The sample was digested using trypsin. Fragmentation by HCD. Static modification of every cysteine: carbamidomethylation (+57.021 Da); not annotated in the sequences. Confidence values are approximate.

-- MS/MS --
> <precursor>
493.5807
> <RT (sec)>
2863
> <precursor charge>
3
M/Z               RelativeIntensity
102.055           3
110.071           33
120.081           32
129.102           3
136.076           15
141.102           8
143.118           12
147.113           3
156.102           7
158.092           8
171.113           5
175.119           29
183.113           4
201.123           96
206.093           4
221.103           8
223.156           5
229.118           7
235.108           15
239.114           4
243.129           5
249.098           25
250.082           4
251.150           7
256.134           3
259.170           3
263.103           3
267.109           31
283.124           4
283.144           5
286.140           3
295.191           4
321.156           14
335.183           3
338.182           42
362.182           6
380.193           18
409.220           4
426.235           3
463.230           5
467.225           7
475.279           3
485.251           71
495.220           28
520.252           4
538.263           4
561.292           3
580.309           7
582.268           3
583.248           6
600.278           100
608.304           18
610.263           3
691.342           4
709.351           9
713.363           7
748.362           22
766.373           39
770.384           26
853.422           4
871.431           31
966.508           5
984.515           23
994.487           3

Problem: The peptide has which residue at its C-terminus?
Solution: Arginine [R].

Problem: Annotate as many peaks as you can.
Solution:
102.06 → immonium E
110.07 → immonium H
120.08 → immonium F
136.08 → immonium Y
143.12 → int GL-CO
158.09 → y(1)-NH3
171.11 → int GL
175.12 → y(1)
201.12 → a(2)
223.16 → int HL-CO
229.12 → b(2)
235.11 → int DF-CO
239.11 → int EH-CO
243.13 → y(3)++
249.10 → int EH-H2O
251.15 → int HL
263.10 → int DF
267.11 → int EH
286.14 → int GLD
321.16 → y(2)-NH3
338.18 → y(2)
362.18 → int IEH-H2O
380.19 → int IEH
409.22 → int HLTG
467.23 → a(4)
485.25 → y(3)
495.22 → b(4)
561.29 → y(9)++
580.31 → a(5)
582.27 → y(4)-H2O
583.25 → y(4)-NH3
600.28 → y(4)
608.30 → b(5)
691.34 → b(6)-H2O
709.35 → b(6)
713.36 → y(5)
748.36 → b(7)-H2O
766.37 → b(7)
770.38 → y(6)
853.42 → y(7)-H2O
871.43 → y(7)
966.51 → y(8)-H2O
984.52 → y(8)
994.49 → b(9)

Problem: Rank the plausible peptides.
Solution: DIEHLTGLDFYR [firm, 99%]

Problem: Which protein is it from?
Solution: Autotaxin (Enpp2, Q9R1E6), residues 828 to 839.

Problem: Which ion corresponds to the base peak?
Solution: The signal at m/z 600.278 is annotated y(4): the last 4 residues (DFYR), charge 1+.